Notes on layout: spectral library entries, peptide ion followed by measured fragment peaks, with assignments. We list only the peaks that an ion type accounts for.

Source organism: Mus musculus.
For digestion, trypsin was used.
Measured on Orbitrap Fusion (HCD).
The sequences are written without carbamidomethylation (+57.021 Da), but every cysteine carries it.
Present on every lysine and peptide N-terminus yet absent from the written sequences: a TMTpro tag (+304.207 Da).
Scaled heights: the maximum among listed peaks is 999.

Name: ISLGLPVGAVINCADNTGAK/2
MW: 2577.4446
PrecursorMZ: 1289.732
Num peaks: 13
305.217 194 cleaved tag
390.306 195 a1
418.300 716 b1
451.321 237 y1
505.332 380 b2
522.360 232 y2
579.380 283 y3
618.416 167 b3
675.439 648 b4
680.430 185 y4
760.532 296 a5
788.522 999 b5
794.472 144 y5
Confidence in the match: near certain

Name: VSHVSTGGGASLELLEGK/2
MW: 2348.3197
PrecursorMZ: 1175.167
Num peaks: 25
225.099 145 SH internal
227.178 153 LL internal
305.217 167 cleaved tag
324.170 187 SHV internal
376.288 174 a1
404.285 802 b1
451.322 406 y1
491.319 160 b2
508.344 795 y2
600.380 202 a3
610.369 204 b3-H2O
628.375 999 b3
637.388 582 y3
699.446 244 a4
727.444 655 b4
743.897 230 b13(2+)
750.472 448 y4
863.556 264 y5
992.602 199 y6
1166.167 266 p-H2O(2+)
1192.713 268 y8
1359.793 183 y11-H2O
1377.795 210 y11
1486.792 238 b13
1622.893 381 y14
Confidence in the match: near certain